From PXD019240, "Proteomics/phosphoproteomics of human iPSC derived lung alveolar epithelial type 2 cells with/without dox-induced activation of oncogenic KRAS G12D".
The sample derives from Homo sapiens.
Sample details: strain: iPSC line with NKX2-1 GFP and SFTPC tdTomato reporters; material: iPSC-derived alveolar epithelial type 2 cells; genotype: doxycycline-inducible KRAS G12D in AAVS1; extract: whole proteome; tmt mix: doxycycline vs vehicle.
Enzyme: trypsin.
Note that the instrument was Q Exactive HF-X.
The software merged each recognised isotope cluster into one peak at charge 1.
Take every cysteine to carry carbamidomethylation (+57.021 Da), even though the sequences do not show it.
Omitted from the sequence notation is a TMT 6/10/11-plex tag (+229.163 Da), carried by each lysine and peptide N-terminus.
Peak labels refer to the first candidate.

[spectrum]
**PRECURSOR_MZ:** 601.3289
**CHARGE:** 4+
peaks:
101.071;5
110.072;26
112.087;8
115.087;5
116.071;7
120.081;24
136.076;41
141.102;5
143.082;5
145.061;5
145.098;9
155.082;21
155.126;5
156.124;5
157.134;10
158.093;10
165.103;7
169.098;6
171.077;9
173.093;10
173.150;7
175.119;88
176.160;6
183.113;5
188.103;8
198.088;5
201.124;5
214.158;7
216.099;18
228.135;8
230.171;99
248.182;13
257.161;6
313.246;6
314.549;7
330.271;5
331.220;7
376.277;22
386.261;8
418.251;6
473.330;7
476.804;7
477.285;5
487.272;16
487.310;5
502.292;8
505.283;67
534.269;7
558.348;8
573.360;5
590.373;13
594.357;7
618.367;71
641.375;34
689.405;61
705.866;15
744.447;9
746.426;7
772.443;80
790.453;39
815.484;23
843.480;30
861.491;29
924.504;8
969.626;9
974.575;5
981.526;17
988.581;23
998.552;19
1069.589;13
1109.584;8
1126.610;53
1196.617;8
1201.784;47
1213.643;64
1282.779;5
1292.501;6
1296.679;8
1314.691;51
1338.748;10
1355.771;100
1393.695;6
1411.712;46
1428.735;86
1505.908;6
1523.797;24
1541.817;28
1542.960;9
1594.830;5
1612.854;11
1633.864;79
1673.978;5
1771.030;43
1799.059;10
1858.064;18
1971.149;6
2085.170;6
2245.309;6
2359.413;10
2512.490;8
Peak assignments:
175.119 → y1+
641.375 → y6+
998.552 → y10+
1069.589 → y11+
1126.610 → y12+
1213.643 → y13+
1314.691 → y14+
1428.735 → y15+
1541.817 → y16+
1612.854 → y17+
331.220 → b1+
418.251 → b2+
505.283 → b3+
618.367 → b4+
689.405 → b5+
790.453 → b6+
861.491 → b7+
974.575 → b8+
158.093 → y1-NH3+
257.161 → y2-NH3+
924.504 → y9-NH3+
981.526 → y10-NH3+
1109.584 → y12-NH3+
1196.617 → y13-NH3+
1296.679 → y14-H2O+
1411.712 → y15-NH3+
705.866 → y15-H2O++
1523.797 → y16-H2O+
487.272 → b3-H2O+
772.443 → b6-H2O+
843.480 → b7-H2O+
477.285 → a3+
590.373 → a4+
141.102 → int. PA-CO
145.061 → int. SG
145.098 → int. AT-CO
155.082 → int. AT-H2O
169.098 → int. PA
173.093 → int. AT
183.113 → int. SI-H2O
188.103 → int. NT-CO
198.088 → int. NT-H2O
201.124 → int. SI
216.099 → int. NT
228.135 → int. LN
101.071 → immonium Q
112.087 → immonium R-NH3
230.171 → whole tag
Candidates, best first:
#1 TSSIATALNTSGAGGSRPAQAVR (confidence 0.99)
PTMs: only the fixed ones
Chemical formula: C96[13C]4H173N32[15N]O35
Theoretical neutral mass: 2401.2876 Da
Matched intensity: 63%
Cleavages seen: 15 of 22
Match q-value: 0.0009
From protein: Misshapen-like kinase 1 (MINK1, Q8N4C8)
Neutral mass: 2401.286 Da
Order not fixed by the main ion series: G14-R17, P18-V22